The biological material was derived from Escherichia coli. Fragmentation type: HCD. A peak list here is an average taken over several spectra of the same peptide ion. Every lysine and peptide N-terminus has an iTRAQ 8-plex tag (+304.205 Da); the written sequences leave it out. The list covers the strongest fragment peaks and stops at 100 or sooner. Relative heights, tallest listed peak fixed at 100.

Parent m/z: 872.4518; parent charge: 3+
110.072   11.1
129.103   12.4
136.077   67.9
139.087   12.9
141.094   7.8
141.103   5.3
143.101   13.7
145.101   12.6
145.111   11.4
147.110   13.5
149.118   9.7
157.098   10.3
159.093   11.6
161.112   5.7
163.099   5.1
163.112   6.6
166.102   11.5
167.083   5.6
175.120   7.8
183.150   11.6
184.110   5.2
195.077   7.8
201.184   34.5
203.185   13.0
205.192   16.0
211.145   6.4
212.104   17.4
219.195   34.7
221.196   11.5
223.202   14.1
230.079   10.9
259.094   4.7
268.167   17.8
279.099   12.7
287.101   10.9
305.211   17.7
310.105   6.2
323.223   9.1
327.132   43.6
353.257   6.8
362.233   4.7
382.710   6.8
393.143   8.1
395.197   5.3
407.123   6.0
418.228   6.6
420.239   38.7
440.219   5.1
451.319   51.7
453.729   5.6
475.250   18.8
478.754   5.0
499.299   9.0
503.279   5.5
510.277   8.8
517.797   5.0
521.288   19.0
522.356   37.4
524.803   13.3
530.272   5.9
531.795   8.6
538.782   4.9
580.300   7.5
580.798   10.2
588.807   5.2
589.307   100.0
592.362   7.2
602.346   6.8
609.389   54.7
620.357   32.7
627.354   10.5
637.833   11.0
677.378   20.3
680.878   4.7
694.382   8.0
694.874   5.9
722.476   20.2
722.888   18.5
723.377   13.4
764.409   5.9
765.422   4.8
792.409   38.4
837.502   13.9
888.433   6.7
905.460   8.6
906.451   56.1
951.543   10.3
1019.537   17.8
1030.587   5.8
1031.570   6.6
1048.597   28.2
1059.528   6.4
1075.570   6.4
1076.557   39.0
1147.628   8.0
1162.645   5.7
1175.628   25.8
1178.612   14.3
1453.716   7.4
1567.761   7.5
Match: DTVGN[Deamidated]NIGVYDNPNDLSAK (good)
PTMs: deamidation on N5 | Intensity explained: 55% | Bonds covered: 17 of 18 | Species: Escherichia coli | Order not shown by the fragments: Y10-D11
Identified fragments:
ion	m/z
y1	451.319
y2	522.356
y3	609.389
y4	722.476
y5	837.502
y6	951.543
y7	1048.597
y7(2+)	524.803
y8	1162.645
b1	420.239
b2	521.288
b3	620.357
b4	677.378
b5	792.409
b6	906.451
b7	1019.537
b8	1076.557
b9	1175.628
b11	1453.716
b12	1567.761
y7-18	1030.587
y7-17	1031.570
b2-18	503.279
b3-18	602.346
b6-18	888.433
b8-17	1059.528
a3	592.362
a5	764.409
a9	1147.628
int VG-28	129.103
int VG	157.098
int NP-28	184.110
int NP	212.104
int N[Deamidated]N	230.079
int YD	279.099
int GN[Deamidated]N	287.101
int DNP	327.132
int YDN	393.143
int PNDL	440.219
immonium Y	136.077
cleaved tag	305.211
a5 13C	765.422